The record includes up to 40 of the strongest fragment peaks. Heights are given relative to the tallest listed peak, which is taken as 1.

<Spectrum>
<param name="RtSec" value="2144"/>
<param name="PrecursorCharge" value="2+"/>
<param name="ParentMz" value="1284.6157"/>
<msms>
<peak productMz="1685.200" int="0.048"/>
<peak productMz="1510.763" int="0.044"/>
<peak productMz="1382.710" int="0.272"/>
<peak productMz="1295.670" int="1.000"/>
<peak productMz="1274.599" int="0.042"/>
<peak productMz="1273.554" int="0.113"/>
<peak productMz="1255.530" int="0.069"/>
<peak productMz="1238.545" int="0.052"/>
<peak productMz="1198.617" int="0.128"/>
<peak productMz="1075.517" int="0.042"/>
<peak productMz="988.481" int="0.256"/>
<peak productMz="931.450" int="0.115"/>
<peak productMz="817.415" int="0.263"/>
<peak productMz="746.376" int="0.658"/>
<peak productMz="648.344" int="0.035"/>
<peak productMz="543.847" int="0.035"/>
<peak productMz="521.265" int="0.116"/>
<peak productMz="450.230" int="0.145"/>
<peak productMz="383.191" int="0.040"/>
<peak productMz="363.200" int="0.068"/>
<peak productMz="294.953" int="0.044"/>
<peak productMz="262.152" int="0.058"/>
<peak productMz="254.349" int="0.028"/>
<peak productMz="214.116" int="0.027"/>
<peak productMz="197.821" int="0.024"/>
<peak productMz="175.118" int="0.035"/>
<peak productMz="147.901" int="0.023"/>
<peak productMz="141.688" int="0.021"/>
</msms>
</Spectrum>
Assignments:
175.118  y1 +R
262.152  y2 +S
363.200  y3 +T
450.230  y4 +S
521.265  y5 +A
746.376  y7 +PQ
817.415  y8 +A
931.450  y9 +N
988.481  y10 +G
1198.617  y12 +PL
1295.670  y13 +P
648.344  y13^2+
1382.710  y14 +S
1510.763  y15 +Q
1273.554  b12
1075.517  y21-H2O^2+
383.191  b4-H2O
Match: EASLGTQEQNQSPPLGNAPQASTSR (0.99)
Modifications: none
Molecular formula: C104H170N34O42
Theoretical neutral mass: 2567.2212 Da
Error: -1.7 ppm
Cleavages seen: 13 of 24
Observed mass: 2567.217 Da

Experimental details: The sample was obtained from Homo sapiens. Peptides were produced with trypsin as the protease. Fragmentation method: HCD.